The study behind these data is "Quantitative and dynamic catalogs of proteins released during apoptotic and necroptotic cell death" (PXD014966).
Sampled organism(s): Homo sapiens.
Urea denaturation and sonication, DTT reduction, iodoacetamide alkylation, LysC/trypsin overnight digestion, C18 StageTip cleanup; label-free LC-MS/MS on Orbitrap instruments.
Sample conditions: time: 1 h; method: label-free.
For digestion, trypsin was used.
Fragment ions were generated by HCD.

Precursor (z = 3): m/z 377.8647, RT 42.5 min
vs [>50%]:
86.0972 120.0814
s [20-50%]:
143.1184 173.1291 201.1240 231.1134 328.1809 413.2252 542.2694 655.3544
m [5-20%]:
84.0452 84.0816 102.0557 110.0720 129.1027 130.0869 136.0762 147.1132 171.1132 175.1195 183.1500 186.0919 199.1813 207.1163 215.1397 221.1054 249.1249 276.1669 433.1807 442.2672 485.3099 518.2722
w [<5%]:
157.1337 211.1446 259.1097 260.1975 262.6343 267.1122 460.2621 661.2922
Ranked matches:
- EFSIIEHTR	very high, 99%
Modifications: none | Precursor error: +0.2 ppm | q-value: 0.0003 | Source protein: Outer kinetochore KNL1 complex subunit KNL1 (KNL1, Q8NG31) | Protein's organism: Homo sapiens
Ions assigned: imm E-H2O (84.0452), imm L/I (86.0972), a1 (102.0557), imm H (110.0720), imm F (120.0814), internal SI-CO (173.1291), y1 (175.1195), internal SI (201.1240), y3++ (207.1163), a2 (249.1249), b2-H2O (259.1097), y4-H2O++ (262.6343), y2 (276.1669), y5++ (328.1809), y3 (413.2252), y4 (542.2694), y5 (655.3544)